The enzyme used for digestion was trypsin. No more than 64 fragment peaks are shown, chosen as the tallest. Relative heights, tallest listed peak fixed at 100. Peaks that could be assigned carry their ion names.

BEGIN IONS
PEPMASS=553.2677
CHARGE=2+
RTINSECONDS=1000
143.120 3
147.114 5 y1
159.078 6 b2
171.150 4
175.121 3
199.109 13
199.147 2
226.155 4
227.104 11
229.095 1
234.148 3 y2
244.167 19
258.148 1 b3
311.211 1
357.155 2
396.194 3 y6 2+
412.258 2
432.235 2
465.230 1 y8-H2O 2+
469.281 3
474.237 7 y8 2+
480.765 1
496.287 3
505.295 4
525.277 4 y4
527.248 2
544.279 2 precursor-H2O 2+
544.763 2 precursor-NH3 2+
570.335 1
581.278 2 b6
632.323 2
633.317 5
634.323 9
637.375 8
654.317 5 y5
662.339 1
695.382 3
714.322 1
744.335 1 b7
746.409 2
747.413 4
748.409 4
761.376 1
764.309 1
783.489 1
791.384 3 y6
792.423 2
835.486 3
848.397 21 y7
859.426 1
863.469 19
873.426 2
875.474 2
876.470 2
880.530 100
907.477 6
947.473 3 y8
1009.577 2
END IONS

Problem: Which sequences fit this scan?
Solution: SAVGHEYQSK
Est. probability: 99%

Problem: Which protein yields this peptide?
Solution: Src substrate cortactin (CTTN, Q14247), residues 98 to 107.